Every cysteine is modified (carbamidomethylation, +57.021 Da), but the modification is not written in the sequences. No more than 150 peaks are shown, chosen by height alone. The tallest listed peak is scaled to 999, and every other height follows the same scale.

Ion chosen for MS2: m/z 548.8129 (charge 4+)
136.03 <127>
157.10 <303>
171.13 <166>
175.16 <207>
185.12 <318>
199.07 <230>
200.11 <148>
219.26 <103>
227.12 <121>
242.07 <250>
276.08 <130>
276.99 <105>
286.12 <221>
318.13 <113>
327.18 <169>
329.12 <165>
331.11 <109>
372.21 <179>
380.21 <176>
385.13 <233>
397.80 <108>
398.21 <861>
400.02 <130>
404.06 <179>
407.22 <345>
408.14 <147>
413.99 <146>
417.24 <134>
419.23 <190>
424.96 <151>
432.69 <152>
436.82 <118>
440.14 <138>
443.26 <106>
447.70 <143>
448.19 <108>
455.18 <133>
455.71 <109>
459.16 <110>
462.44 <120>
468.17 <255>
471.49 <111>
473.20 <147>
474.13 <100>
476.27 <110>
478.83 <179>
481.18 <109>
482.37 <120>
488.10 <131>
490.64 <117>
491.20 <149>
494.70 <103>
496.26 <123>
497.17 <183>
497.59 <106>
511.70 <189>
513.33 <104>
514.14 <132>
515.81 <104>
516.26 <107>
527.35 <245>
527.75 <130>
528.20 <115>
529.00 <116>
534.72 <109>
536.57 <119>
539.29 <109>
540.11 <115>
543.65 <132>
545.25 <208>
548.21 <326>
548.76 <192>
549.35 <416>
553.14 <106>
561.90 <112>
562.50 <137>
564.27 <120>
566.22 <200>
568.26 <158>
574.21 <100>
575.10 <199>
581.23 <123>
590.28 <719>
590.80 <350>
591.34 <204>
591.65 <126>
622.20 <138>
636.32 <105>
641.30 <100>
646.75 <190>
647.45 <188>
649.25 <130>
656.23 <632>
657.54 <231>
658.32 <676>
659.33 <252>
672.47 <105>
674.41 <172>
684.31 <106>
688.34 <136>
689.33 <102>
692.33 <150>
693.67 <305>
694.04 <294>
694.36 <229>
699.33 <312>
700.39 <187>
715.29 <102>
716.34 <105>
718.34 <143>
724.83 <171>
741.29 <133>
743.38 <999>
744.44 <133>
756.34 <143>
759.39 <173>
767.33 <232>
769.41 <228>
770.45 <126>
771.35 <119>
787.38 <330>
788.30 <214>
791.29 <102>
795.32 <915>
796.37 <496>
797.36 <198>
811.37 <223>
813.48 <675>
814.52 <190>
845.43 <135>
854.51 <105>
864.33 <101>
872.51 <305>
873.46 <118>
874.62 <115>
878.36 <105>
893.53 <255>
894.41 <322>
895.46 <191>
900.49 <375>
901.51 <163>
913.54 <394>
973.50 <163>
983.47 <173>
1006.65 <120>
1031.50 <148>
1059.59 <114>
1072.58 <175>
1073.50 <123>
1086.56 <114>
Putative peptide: LLGRPYSLIGEVVHGQQLGR (very high)
Elemental formula: C98H162N30O27
Explained intensity: 28%
Protein match: Bifunctional riboflavin kinase/FMN adenylyltransferase (Tery_1864, Q114F4)
Location: 229-248
Taxon: Trichodesmium erythraeum
Neutral mass: 2191.222 Da
Stretches of unproven order: G3-S7, E11-V12, G15-Q16, Q17-R20
Identified fragments:
- y4, 473.20
- y6, 658.32
- y7, 795.32
- y7(2+), 398.21
- y8, 894.41
- y10(2+), 561.90
- y11(2+), 590.28
- y18(2+), 983.47
- y18(3+), 656.23
- y19(3+), 693.67
- b2, 227.12
- b7, 787.38
- b8, 900.49
- b13(2+), 699.33
- y1-18, 157.10
- y3-18, 327.18
- y4-18, 455.18
- b7-18, 769.41
- a2, 199.07
- imm(Y), 136.03
- y6+i, 659.33
- b7-18+i, 770.45
- b7+i, 788.30
- y8+i, 895.46
- b8+i, 901.51

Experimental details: Origin (species): Trichodesmium erythraeum IMS101. Conditions of this sample: strain: IMS101. The sample was digested using trypsin. Spectra were acquired on Orbitrap Fusion. Fragment tolerance: 0.5 m/z.